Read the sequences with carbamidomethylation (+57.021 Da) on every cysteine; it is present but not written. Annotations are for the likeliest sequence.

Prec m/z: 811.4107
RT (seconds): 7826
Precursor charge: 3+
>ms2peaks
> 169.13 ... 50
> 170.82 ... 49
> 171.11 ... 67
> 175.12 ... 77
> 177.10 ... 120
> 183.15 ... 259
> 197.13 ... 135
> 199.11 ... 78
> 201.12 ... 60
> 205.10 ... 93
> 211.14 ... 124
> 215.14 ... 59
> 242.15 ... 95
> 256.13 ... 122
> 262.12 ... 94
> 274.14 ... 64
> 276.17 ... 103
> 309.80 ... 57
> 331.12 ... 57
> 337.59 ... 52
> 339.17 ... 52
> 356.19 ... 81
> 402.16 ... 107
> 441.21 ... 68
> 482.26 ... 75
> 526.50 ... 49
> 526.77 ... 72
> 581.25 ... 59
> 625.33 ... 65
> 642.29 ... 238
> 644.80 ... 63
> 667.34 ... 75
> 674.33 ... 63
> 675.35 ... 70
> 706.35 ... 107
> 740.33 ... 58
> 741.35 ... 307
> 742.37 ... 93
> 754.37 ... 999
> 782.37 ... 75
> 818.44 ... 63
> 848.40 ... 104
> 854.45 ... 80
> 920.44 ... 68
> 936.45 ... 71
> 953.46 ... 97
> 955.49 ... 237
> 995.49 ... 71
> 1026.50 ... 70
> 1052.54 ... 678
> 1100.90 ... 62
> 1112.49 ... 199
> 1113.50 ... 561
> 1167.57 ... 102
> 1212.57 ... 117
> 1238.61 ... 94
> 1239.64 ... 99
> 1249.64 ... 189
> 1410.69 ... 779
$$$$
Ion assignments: {"331.12": "internal SEN", "356.19": "internal LQN", "402.16": "b4", "482.26": "y4", "526.77": "y9^2", "581.25": "b6-17", "642.29": "y5", "741.35": "y6", "854.45": "y7", "936.45": "b9-17", "953.46": "b9", "955.49": "y8", "1052.54": "y9", "1167.57": "y10", "1238.61": "y11"}
Potential peptides:
  ASENPVLQNIQADPTIVCTSFK (0.90)
Modified residues: only the fixed ones
Molecular formula: C105H170N28O36S
Monoisotopic mass: 2431.2053 Da
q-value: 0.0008

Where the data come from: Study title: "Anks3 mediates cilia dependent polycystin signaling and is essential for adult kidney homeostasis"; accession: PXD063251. Source organism: Mus musculus. Recorded for this sample: strain: Pkd1 flox/flox; Pax8rtTA; TetOCre; material: primary kidney cell culture; extract: anti-Anks3 immunoprecipitate, 75 kDa gel band. The peptides result from digestion with trypsin. Tandem mass spectra were obtained on Q Exactive Plus.